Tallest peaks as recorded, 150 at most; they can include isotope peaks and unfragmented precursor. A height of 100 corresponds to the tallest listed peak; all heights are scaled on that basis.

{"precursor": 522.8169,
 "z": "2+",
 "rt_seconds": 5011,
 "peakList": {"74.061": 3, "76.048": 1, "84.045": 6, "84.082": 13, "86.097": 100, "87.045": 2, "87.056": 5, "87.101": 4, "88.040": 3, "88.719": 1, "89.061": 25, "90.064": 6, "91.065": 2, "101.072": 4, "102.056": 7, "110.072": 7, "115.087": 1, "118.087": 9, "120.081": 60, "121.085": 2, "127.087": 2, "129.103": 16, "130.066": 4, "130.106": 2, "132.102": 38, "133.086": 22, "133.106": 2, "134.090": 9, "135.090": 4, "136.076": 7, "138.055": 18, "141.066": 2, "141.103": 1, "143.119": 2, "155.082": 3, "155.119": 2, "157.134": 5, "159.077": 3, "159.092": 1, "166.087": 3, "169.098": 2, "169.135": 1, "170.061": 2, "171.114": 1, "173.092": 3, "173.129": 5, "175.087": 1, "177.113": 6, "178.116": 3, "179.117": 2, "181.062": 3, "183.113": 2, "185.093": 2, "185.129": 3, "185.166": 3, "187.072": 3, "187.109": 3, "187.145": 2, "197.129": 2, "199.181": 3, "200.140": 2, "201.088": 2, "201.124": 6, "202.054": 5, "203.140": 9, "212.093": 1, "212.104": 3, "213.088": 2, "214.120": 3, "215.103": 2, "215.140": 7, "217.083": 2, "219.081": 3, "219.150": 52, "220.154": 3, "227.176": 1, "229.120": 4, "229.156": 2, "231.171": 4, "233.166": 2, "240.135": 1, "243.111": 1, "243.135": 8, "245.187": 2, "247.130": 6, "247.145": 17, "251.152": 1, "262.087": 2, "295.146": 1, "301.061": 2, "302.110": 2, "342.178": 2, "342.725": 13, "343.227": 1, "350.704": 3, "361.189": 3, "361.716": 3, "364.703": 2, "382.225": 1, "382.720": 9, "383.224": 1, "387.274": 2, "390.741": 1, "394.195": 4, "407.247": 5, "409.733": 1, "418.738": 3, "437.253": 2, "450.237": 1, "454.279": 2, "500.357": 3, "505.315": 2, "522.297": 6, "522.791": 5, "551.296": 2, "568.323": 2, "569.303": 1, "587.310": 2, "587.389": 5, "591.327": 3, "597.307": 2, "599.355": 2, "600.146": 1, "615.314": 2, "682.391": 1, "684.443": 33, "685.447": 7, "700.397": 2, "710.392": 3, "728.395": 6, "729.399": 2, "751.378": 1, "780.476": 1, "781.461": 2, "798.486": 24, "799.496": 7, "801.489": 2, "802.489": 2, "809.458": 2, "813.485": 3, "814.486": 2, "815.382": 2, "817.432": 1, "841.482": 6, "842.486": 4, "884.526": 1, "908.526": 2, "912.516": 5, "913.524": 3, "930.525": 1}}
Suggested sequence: FVNPSLRVL
Estimated confidence: 99%
Calculated monoisotopic mass: 1043.6128 Da | Error: +6.2 ppm | Intensity explained: 49% | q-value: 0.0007 | From protein: Peptide deformylase, mitochondrial (PDF, Q9HBH1) | Position in protein: 153-161 | Organism: Homo sapiens | Measured neutral mass: 1043.619 Da
Labelled peaks:
86.097	L/I immonium
87.056	N immonium
87.101	L/I immonium M+1
120.081	F immonium
121.085	F immonium M+1
132.102	y1
133.106	y1 M+1
173.129	internal-SL-CO
183.113	internal-SL-H2O
185.093	internal-PS
201.124	internal-SL
212.104	internal-NP
214.120	internal-VN
219.150	a2
220.154	a2 M+1
231.171	y2
247.145	b2
342.725	y6²⁺
343.227	y6²⁺ M+1
361.189	b3
387.274	y3
390.741	y7-H2O²⁺
454.279	internal-PSLR
500.357	y4
587.389	y5
684.443	y6
685.447	y6 M+1
780.476	y7-H2O
781.461	y7-NH3
798.486	y7
799.496	y7 M+1

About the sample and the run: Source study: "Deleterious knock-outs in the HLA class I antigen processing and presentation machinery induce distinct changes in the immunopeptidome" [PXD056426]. Origin (species): Homo sapiens. Sample conditions: strain: HAP1; material: cultured cells; extract: HLA class I immunopeptides (W6/32 immunoprecipitation). Digestion enzyme: none used. MS2 spectra: HCD, acquired on Q Exactive HF.